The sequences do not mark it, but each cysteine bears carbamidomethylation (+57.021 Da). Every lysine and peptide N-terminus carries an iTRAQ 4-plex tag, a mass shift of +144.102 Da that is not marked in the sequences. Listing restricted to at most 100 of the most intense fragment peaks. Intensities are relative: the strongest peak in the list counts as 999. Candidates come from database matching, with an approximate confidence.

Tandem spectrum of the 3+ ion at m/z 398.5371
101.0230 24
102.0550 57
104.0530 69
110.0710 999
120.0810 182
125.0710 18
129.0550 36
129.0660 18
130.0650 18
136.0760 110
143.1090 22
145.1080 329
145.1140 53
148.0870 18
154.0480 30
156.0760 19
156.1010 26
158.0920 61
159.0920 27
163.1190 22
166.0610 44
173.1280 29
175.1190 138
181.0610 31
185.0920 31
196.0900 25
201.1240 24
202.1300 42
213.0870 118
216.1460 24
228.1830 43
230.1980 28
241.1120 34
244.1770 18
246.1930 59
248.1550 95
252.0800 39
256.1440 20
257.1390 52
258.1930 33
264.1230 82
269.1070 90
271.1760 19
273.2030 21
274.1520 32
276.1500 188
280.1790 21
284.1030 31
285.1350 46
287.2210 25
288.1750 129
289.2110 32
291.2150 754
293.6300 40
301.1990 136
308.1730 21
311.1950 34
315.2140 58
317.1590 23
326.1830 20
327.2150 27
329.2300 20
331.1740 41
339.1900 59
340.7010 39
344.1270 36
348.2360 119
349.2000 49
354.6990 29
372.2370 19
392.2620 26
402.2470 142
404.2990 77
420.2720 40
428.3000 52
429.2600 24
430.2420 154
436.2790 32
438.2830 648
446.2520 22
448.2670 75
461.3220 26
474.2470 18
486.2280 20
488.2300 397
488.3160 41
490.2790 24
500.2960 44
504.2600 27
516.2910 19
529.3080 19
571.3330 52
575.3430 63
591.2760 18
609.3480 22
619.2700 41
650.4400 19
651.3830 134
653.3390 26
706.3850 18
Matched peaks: imm H (110.0710), y1 (291.2150), y2 (438.2830), b3 (488.2300), cleaved tag (145.1080), b1 (276.1500), imm F (120.0810), y3++ (288.1750), int PD (213.0870), a1 (248.1550), int MH (269.1070), imm M (104.0530), y3 (575.3430), int HF-CO (257.1390), int HF (285.1350), b4 (619.2700), y2-H2O (420.2720), int PDM (344.1270), int MH-CO (241.1120), int PD-CO (185.0920), y1-H2O (273.2030), y4 (706.3850), a4 (591.2760)
Peptide candidates: {"MPDMHFK": "90%"}
Modifications: only the fixed ones; Formula: C48[13C]6H84N12[15N]2O12S2; Mass error: -6.8 ppm; Bond coverage: 5 of 6; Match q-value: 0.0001; Protein match: AHNAK nucleoprotein (Ahnak, E9Q616); Measured neutral mass: 1192.589 Da; Residues the ladder does not order: P2-D3

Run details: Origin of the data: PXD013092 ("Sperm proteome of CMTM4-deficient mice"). The specimen is from Mus musculus. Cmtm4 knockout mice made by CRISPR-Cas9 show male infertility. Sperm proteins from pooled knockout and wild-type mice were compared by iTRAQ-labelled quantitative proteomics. Recorded for this sample: material: sperm; itraq mix: Cmtm4 knockout and wild type. enzyme=trypsin. Spectra were acquired on Q Exactive.